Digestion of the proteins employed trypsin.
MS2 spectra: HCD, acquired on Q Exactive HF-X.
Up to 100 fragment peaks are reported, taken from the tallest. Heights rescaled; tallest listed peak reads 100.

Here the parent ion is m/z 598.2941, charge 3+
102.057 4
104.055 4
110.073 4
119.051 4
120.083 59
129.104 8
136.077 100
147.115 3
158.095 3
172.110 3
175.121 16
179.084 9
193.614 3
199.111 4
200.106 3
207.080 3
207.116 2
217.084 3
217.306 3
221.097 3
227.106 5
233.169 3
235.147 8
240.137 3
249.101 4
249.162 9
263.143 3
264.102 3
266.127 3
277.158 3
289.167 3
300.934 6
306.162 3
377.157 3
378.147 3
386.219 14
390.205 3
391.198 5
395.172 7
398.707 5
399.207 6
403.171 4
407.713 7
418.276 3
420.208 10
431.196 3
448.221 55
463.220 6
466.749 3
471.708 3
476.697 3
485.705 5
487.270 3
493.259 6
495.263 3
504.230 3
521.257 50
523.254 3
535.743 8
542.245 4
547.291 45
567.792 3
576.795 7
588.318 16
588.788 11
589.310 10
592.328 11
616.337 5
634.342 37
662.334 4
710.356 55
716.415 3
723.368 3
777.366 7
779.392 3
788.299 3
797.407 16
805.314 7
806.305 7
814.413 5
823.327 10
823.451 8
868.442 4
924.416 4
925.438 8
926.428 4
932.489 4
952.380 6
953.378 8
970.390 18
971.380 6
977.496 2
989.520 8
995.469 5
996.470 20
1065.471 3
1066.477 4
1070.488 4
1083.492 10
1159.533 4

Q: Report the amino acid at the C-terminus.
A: Arginine, i.e. R.

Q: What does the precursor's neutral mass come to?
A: 1791.860 Da, i.e. (m/z − 1.00728) × 3.

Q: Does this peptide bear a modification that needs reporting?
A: No modifications to list.

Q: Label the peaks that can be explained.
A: y_1 = 175.121; y_2 = 306.162; y_3 = 420.208; y_4 = 521.257; y_5 = 634.342; y_6 = 797.407; y_6^2+ = 399.207; y_7 = 868.442; b_4 = 493.259; b_5 = 592.328; b_6 = 723.368; b_8 = 925.438; b_8^2+ = 463.220; b_9 = 996.470; b_10 = 1159.533; y_1-17 = 158.095; y_4-17 = 504.230; y_5-18 = 616.337; y_6-18 = 779.392; y_6-18^2+ = 390.205; imm. M = 104.055; imm. H = 110.073; imm. Y = 136.077

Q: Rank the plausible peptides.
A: LNQHVMSDAYLTNMR (0.99)
Probable co-eluting peptide: QHEPDSEFLYVGSER/3 at m/z 598.28, with b_2 = 266.127; y_3 = 391.198; b_3 = 395.172; y_4 = 448.221; y_5 = 547.291; y_6 = 710.356; b_7 = 823.327; b_9 = 1083.492